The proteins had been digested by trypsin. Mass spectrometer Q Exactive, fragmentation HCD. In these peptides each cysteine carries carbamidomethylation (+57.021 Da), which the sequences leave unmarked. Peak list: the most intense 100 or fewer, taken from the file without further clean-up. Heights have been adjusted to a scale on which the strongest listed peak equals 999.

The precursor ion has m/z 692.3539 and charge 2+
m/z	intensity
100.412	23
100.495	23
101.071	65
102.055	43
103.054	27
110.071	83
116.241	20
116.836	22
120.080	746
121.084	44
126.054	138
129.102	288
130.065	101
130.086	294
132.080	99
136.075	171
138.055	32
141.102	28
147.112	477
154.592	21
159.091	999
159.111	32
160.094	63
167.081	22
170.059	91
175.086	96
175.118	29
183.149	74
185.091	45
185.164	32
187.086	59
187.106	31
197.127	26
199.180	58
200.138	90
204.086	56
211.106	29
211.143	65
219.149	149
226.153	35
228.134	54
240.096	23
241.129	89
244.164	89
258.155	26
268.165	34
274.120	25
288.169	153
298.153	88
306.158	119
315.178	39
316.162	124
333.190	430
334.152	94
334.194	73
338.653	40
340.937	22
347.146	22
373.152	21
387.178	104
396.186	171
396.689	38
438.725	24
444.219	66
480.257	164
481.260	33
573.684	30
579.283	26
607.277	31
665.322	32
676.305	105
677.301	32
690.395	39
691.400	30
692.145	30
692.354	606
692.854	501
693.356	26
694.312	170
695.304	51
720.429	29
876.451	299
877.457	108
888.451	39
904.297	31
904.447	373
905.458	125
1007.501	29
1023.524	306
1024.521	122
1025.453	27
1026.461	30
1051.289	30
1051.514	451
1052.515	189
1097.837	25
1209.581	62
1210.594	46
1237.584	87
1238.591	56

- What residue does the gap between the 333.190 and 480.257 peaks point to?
  With a residue mass of 147.068, phenylalanine (F) matches the gap of 147.067.

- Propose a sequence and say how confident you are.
  TRGEYSPIFWK
Reliability: very strong, 99%
Close rivals: -

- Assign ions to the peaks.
  y1 (147.11) | y2 (333.19) | y3 (480.26) | y5 (690.40) | b2 (258.16) | b3 (315.18) | b4 (444.22) | b5 (607.28) | b6 (694.31) | b7++ (396.19) | b8 (904.45) | b9 (1051.51) | b10 (1237.58) | y1-H2O (129.10) | y1-NH3 (130.09) | y2-NH3 (316.16) | b2-NH3 (241.13) | b3-NH3 (298.15) | b6-H2O (676.31) | b6-H2O++ (338.65) | b7-H2O++ (387.18) | a5 (579.28) | a8 (876.45) | a9 (1023.52) | p++ (692.35) | internal SP-H2O (167.08) | internal PI-CO (183.15) | internal SP (185.09) | internal PI (211.14) | internal FW-CO (306.16) | internal FW (334.15) | imm E (102.06) | imm F (120.08) | imm Y (136.08) | imm W (159.09) | imm F 13C (121.08) | imm W 13C (160.09) | y2 13C (334.19) | b7++ 13C (396.69) | y3 13C (481.26) | y5 13C (691.40) | p++ 13C (692.85) | p++ 13C2 (693.36) | a8 13C (877.46) | b8 13C (905.46) | a9 13C (1024.52) | b9 13C (1052.52) | b10 13C (1238.59)

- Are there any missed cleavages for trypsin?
  1, namely after R2.

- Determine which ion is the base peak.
  m/z 159.091 is identified as imm W, representing the immonium ion of tryptophan.